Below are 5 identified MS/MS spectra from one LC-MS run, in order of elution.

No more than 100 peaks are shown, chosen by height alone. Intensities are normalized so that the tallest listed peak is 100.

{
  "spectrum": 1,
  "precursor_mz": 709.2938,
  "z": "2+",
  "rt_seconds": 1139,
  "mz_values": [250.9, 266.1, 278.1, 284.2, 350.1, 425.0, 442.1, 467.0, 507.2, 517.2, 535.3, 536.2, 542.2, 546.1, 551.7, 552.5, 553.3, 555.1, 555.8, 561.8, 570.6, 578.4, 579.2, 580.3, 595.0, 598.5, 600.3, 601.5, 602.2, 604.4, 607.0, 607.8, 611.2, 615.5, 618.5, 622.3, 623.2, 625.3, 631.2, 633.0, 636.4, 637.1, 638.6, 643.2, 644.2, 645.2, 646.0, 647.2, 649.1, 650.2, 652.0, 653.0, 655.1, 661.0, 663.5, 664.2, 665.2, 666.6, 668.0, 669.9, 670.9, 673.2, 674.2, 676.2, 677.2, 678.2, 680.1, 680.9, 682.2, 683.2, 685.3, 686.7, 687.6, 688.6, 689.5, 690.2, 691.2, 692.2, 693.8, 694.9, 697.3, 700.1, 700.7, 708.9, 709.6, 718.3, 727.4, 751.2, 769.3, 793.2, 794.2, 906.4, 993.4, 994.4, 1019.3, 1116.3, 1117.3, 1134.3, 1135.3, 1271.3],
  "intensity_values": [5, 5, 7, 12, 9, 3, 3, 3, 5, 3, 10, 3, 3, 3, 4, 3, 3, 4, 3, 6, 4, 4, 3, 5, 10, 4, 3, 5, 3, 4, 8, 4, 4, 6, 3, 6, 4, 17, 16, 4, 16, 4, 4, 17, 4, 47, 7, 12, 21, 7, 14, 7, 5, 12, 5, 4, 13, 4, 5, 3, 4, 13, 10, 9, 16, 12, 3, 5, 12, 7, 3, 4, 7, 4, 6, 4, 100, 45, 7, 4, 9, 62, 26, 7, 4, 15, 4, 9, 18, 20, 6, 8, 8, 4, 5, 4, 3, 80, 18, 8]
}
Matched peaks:
- 284.2: y2 +HK
- 625.3: y5 +PED
- 769.3: y7 +GS
- 906.4: y8 +H
- 993.4: y9 +S
- 278.1: b2 +M(diox)N
- 425.0: b3 +F
- 649.1: b5 +SH
- 793.2: b7 +GS
- 1019.3: b9 +PE
- 1134.3: b10 +D
- 1271.3: b11 +H
- 636.4: b11 2+
- 266.1: y2-H2O
- 751.2: y7-H2O
- 631.2: b5-H2O
- 1116.3: b10-H2O
- 700.1: p-H2O 2+
- 650.2: b5 13C
- 794.2: b7 13C
- 994.4: y9 13C
- 1135.3: b10 13C
Proposed peptide: M(diox)NFSHGSPEDHK
Assignment confidence: 0.85
Chemical formula: C58H84N18O22S
Bonds covered: 8 of 11
Measured neutral mass: 1416.573 Da
Stretches of unproven order: M1-N2, G6-S7, P8-E9

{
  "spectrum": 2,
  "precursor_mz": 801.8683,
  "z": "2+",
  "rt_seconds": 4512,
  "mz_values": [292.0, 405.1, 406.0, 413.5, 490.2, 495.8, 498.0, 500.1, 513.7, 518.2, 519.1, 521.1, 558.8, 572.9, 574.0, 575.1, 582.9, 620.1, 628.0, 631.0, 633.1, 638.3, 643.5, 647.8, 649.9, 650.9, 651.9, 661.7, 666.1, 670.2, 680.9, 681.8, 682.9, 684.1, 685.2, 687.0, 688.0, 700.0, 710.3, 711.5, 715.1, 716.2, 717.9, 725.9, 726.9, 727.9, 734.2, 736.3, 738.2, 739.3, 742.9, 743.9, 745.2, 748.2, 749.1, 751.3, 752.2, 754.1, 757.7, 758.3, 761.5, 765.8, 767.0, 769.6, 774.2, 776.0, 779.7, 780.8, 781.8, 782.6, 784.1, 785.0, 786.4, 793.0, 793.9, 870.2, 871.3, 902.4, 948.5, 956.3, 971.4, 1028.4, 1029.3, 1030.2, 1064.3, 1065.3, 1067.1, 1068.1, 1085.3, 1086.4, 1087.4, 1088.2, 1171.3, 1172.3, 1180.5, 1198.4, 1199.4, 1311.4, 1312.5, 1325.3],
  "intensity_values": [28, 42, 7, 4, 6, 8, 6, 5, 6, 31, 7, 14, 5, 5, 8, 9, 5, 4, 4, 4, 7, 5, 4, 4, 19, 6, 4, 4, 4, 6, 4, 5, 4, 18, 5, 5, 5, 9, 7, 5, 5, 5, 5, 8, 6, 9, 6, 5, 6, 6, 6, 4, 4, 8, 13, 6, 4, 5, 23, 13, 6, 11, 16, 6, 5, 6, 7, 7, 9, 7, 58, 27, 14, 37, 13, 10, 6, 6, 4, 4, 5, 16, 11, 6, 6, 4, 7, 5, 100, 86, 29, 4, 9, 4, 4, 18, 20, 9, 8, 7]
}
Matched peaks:
- 521.1: y5
- 684.1: y6 +Y
- 870.2: y7 +W
- 971.4: y8 +T
- 1028.4: y9 +G
- 1085.3: y10 +G
- 1198.4: y11 +I
- 1311.4: y12 +L
- 292.0: b2 +M(diox)Q
- 405.1: b3 +L
- 518.2: b4 +I
- 575.1: b5 +G
- 666.1: y6-H2O
- 1180.5: y11-H2O
- 500.1: b4-H2O
- 902.4: b8-NH3
- 1064.3: b9-H2O
- 490.2: a4
- 793.0: p-H2O 2+
- 406.0: b3 13C
- 519.1: b4 13C
- 685.2: y6 13C
- 871.3: y7 13C
- 1029.3: y9 13C
- 1086.4: y10 13C
- 1312.5: y12 13C
Proposed peptide: M(diox)QLIGGTWYGGEMK
Assignment confidence: 0.85
Chemical formula: C70H107N17O22S2
Bonds covered: 8 of 13
Measured neutral mass: 1601.722 Da
Stretches of unproven order: M1-Q2, G10-K14

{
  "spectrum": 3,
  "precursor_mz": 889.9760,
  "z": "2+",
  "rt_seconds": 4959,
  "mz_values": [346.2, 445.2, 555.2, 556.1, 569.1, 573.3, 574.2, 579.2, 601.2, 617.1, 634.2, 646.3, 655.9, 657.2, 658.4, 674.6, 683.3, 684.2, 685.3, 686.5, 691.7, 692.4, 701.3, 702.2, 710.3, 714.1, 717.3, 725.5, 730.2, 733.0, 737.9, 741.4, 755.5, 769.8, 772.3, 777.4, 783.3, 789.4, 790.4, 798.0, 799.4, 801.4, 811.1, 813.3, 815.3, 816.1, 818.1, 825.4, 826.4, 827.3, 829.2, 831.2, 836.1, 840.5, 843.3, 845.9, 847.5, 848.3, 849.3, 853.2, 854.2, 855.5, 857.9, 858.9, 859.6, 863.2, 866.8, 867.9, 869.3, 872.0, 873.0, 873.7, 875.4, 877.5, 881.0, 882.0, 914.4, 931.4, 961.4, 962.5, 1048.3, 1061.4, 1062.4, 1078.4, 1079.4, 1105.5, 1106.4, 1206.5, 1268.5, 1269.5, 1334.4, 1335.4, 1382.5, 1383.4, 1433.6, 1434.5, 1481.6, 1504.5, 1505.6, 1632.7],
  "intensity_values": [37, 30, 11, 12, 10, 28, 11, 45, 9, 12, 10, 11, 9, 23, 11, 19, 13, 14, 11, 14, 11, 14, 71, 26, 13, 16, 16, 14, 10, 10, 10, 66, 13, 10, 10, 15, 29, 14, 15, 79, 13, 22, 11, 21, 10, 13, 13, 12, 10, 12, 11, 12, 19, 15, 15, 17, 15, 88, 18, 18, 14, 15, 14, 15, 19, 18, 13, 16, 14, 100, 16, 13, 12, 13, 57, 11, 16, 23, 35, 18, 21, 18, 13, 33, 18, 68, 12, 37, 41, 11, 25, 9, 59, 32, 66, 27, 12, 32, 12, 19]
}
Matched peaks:
- 346.2: y3 +AQK
- 445.2: y4 +V
- 573.3: y5 +Q
- 701.3: y6 +Q
- 848.3: y7 +F
- 961.4: y8 +L
- 1048.3: y9 +S
- 1105.5: y10 +G
- 1268.5: y11 +M(diox)
- 1382.5: y12 +N
- 691.7: y12 2+
- 1481.6: y13 +V
- 741.4: y13 2+
- 798.0: y14 2+ +I
- 931.4: b9
- 1078.4: b10 +F
- 1206.5: b11 +Q
- 1433.6: b13 +QV
- 1504.5: b14 +A
- 1632.7: b15 +Q
- 555.2: y5-H2O
- 684.2: y6-NH3
- 657.2: b6-NH3
- 1061.4: b10-NH3
- 881.0: p-H2O 2+
- 574.2: y5 13C
- 702.2: y6 13C
- 849.3: y7 13C
- 962.5: y8 13C
- 1062.4: b10-NH3 13C
- 1079.4: b10 13C
- 1106.4: y10 13C
- 1269.5: y11 13C
- 1383.4: y12 13C
- 1434.5: b13 13C
- 1505.6: b14 13C
Proposed peptide: IAIVNM(diox)GSLFQQVAQK
Assignment confidence: 0.90
Chemical formula: C78H131N21O24S
Bonds covered: 14 of 15
Measured neutral mass: 1777.937 Da
Stretches of unproven order: I1-A2

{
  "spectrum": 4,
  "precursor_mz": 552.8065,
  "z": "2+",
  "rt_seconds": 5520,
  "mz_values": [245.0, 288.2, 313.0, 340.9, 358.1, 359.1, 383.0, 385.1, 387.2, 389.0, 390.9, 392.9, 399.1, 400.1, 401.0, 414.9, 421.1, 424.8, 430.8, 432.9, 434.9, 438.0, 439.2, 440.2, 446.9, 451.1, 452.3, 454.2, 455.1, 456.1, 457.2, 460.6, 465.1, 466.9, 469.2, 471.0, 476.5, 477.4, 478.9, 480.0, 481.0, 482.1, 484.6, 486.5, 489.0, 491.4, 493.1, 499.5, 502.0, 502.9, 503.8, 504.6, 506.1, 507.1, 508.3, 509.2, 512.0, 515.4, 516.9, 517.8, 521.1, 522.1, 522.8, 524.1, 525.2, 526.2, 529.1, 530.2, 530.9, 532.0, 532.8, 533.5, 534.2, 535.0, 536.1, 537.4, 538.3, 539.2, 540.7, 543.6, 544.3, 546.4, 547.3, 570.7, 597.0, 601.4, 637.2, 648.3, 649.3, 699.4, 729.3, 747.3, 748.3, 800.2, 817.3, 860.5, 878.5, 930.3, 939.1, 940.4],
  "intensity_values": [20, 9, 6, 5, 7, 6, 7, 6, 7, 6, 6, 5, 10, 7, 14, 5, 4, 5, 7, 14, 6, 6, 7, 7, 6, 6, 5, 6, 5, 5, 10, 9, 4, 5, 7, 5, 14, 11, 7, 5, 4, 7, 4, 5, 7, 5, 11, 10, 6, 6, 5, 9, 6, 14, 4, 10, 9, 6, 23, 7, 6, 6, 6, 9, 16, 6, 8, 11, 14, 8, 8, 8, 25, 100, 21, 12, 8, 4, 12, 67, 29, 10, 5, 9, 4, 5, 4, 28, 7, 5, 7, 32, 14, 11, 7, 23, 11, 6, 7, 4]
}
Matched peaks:
- 288.2: y2 +LR
- 387.2: y3 +V
- 534.2: y4 +F
- 648.3: y5 +N
- 747.3: y6 +V
- 860.5: y7 +I
- 245.0: b2 +N(deam)E
- 358.1: b3 +I
- 457.2: b4 +V
- 817.3: b7 +NFV
- 439.2: b4-H2O
- 440.2: b4-NH3
- 543.6: p-H2O 2+
- 649.3: y5 13C
- 748.3: y6 13C
Proposed peptide: N(deam)EIVNFVLR
Assignment confidence: 0.95
Chemical formula: C50H81N13O15
Bonds covered: 6 of 8
Measured neutral mass: 1103.598 Da
Stretches of unproven order: N1-E2, L8-R9

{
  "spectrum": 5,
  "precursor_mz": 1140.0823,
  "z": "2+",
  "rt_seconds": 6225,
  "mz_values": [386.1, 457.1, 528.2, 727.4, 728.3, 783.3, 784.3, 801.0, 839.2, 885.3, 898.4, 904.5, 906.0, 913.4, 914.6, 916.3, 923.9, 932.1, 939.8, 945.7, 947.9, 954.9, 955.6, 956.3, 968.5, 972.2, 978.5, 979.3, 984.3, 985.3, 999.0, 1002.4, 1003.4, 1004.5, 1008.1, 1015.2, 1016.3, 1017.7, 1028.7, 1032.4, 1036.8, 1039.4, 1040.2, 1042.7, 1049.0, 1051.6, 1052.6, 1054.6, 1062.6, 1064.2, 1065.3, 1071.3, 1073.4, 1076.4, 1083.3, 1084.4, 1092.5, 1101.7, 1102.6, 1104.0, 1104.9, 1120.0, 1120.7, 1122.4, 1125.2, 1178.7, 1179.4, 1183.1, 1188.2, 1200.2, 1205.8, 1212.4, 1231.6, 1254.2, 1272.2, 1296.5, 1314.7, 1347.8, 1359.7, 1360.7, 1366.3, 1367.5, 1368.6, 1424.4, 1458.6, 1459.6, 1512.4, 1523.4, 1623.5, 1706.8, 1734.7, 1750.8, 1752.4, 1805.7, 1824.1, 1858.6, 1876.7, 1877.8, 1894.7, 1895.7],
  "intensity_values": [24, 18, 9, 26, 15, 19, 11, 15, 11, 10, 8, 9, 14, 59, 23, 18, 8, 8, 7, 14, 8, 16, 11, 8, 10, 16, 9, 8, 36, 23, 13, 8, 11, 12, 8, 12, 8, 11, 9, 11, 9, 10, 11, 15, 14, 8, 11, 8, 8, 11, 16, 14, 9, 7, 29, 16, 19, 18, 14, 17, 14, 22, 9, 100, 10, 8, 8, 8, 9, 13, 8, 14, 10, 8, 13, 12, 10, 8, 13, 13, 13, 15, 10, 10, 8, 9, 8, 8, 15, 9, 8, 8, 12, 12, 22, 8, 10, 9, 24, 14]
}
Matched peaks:
- 386.1: y4
- 457.1: y5 +A
- 528.2: y6 +A
- 727.4: y9 +AGA
- 913.4: y11 +GE
- 984.3: y12 +A
- 1083.3: y13 +V
- 1212.4: y14 +E
- 1359.7: y15 +F
- 1458.6: y16 +V
- 1734.7: y18 +IM(diox)
- 1623.5: b16
- 1179.4: b11-NH3
- 1039.4: a10
- 728.3: y9 13C
- 914.6: y11 13C
- 985.3: y12 13C
- 1084.4: y13 13C
- 1360.7: y15 13C
- 1459.6: y16 13C
Proposed peptide: VSTGSLIM(diox)VFEVAGEAGAAAPAAK
Assignment confidence: 0.85
Chemical formula: C99H163N25O34S
Bonds covered: 12 of 23
Measured neutral mass: 2278.150 Da
Stretches of unproven order: V1-L6, I7-M8, G14-E15, G17-A18, P21-K24

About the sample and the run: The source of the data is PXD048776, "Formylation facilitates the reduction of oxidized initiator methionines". This one is from Escherichia coli. Experimental condition: method: C18 nanoLC, Orbitrap Fusion Lumos, positive mode, DDA CID. Enzyme: trypsin. Note that fragmentation was by CID. MS2 resolution: low (0.5 m/z tolerance).